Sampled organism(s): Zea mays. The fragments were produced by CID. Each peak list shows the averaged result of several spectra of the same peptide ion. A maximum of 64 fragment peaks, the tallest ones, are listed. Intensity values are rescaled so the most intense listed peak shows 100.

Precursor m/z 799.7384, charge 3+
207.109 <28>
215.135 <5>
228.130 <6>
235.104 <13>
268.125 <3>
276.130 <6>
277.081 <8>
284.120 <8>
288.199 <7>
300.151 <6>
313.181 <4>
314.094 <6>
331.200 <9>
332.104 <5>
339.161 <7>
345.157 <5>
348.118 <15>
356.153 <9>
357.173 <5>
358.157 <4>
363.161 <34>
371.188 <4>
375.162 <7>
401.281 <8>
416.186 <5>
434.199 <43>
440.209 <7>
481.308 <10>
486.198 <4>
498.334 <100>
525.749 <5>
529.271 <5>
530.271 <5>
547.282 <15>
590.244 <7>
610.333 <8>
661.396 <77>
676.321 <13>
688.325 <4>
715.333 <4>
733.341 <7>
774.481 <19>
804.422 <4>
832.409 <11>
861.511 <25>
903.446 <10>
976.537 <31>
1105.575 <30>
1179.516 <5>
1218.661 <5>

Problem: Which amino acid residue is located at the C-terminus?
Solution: R = arginine.

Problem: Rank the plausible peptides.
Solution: SFQALEGVAM[Oxidation]ELEDSLYPLLR
Certainty: 99%

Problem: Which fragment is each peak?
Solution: 207.11: a2 | 228.13: GVA internal | 235.10: b2 | 276.13: FQ internal | 277.08: M[Oxidation]E internal | 288.20: y2 | 300.15: LEG internal | 313.18: QAL internal | 314.09: EDS-H2O internal | 331.20: y5++ | 332.10: EDS internal | 345.16: b3-H2O | 348.12: AM[Oxidation]E internal | 357.17: EGVA internal | 358.16: LED internal | 363.16: b3 | 371.19: ALEG internal | 375.16: GVAM[Oxidation] internal | 401.28: y3 | 416.19: b4-H2O | 434.20: b4 | 481.31: y4-NH3 | 498.33: y4 | 529.27: b5-H2O | 547.28: b5 | 661.40: y5 | 676.32: b6 | 715.33: b7-H2O | 733.34: b7 | 774.48: y6 | 804.42: a8 | 832.41: b8 | 861.51: y7 | 903.45: b9 | 976.54: y8 | 1105.58: y9 | 1179.52: b11 | 1218.66: y10

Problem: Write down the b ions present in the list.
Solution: b2, b3, b4, b5, b6, b7, b8, b9 and b11.

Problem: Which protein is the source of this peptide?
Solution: Malate dehydrogenase [NADP], chloroplastic (P15719), residues 131 to 151.